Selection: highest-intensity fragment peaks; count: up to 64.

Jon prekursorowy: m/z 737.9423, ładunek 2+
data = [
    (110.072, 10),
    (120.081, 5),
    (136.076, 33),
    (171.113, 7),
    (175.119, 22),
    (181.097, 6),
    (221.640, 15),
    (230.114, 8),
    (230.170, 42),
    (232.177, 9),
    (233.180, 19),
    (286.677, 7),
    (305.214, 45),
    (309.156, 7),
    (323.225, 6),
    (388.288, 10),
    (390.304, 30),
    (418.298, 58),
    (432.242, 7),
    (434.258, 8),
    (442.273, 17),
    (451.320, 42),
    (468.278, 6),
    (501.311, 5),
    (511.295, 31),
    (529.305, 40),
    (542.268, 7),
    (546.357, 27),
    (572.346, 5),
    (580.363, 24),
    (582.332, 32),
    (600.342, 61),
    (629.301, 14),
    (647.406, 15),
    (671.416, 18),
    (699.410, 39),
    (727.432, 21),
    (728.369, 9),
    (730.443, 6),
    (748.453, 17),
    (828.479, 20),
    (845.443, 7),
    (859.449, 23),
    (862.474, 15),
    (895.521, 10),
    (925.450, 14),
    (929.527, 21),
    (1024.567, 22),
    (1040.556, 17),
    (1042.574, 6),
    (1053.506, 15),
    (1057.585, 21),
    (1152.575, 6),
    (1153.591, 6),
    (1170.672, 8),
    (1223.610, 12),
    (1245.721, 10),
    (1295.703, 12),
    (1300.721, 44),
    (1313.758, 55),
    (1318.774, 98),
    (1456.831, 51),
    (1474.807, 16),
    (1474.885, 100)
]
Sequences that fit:
1) [TMTpro]-IQTTFEK[TMTpro] (high)
Chemical formula: C55[13C]14H113N11[15N]4O19; Calculated monoisotopic mass: 1473.8688 Da; Precursor error: +0.8 ppm; Share of listed intensity explained: 36%; Bond coverage: 6 of 6; Organism: Python bivittatus; Residues whose order the peaks leave open: none
Explained peaks: 120.08 -> imm F, 305.21 -> intact tag, 390.30 -> a1, 418.30 -> b1, 451.32 -> y1, 546.36 -> b2, 580.36 -> y2, 647.41 -> b3, 727.43 -> y3, 730.44 -> b4-H2O, 748.45 -> b4, 828.48 -> y4, 895.52 -> b5, 929.53 -> y5, 1024.57 -> b6, 1040.56 -> y6-NH3, 1057.59 -> y6, 1474.89 -> parent

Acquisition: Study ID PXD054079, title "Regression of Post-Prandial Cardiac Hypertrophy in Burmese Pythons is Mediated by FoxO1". The sample is from Python bivittatus. Sample conditions: material: heart ventricle tissue; mixed: pooled feeding timepoints (TMT multiplex). Protease used: trypsin. Acquisition instrument: Q Exactive HF-X. Peaks come from MaxQuant's processed lists, in which most multiply charged fragments are given as 1+.